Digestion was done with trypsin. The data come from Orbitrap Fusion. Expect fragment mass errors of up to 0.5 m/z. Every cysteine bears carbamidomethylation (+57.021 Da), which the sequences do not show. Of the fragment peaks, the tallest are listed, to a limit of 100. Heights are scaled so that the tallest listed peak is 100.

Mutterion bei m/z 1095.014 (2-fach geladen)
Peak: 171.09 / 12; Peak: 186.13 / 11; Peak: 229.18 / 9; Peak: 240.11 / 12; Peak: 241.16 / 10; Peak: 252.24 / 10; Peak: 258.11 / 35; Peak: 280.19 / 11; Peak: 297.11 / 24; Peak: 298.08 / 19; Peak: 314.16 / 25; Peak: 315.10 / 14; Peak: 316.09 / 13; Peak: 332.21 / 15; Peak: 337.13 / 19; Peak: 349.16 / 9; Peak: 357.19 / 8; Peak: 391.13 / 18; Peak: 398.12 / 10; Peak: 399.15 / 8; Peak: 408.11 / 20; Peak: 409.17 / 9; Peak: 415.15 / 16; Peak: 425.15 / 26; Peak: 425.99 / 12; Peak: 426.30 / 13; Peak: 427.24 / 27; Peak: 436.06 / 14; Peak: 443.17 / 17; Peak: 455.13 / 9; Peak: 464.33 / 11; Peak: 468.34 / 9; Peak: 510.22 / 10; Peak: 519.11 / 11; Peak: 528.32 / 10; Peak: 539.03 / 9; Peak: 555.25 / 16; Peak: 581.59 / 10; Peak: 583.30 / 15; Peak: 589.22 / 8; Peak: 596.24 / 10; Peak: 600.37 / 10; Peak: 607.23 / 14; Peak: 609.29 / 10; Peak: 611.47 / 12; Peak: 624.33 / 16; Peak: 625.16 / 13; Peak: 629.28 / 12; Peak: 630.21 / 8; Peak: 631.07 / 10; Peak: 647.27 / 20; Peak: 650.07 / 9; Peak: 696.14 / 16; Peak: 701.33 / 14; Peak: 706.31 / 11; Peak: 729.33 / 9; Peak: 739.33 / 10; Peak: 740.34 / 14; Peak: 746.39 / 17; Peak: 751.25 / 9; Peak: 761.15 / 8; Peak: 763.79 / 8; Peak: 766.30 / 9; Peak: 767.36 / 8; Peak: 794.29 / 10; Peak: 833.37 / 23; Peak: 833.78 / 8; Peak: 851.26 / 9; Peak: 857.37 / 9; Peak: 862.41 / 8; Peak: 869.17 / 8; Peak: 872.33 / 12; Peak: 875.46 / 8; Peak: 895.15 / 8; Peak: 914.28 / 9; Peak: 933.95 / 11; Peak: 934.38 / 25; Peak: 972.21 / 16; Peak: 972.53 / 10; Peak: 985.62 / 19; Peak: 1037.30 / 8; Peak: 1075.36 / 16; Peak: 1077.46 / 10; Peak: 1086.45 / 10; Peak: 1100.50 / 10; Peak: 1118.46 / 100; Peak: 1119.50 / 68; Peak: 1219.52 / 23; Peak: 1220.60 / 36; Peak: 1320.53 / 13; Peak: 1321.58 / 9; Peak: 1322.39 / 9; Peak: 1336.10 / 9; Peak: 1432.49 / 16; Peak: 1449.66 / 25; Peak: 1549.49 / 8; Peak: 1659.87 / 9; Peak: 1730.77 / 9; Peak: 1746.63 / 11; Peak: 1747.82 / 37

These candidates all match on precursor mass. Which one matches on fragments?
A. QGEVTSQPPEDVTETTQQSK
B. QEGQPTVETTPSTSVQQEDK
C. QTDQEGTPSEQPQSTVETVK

B: QEGQPTVETTPSTSVQQEDK. For the b and y ions, the match counts are 3 for A, 16 for B and 4 for C.

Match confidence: near certain
Fragment matches: 1118.46: y10; 1119.50: y10 13C; 258.11: b2; 425.15: b4-H2O; 1449.66: y13; 934.38: y8; 297.11: b3-H2O; 833.37: y7; 1219.52: y11; 647.27: y5; 391.13: y3; 443.17: b4; 746.39: y6; 624.33: b6-NH3; 415.15: a4; 315.10: b3; 740.34: b7; 1320.53: y12; 629.28: y5-H2O; 240.11: b2-H2O; 519.11: y4; 1100.50: y10-H2O; 851.26: b8-H2O; 729.33: y6-NH3; 1321.58: y12 13C